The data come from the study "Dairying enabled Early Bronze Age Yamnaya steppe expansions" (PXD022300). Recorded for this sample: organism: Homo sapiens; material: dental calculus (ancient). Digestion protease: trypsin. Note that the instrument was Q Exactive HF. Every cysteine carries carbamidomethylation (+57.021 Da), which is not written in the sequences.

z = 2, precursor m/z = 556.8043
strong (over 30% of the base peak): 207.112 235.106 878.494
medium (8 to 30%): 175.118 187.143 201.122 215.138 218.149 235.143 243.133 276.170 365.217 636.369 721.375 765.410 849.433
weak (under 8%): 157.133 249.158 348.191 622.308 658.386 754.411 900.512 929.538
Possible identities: {"AYLEGTLFKA": "50%", "AYIEGTLFKA": "50%"}
Peak annotations, taking the likeliest candidate:
187.143 internal TL-CO
201.122 y2-NH3
207.112 a2
215.138 internal TL
218.149 y2
235.106 b2
243.133 internal LE
276.170 internal FK
348.191 b3
365.217 y3
636.369 y6
765.410 y7
878.494 y8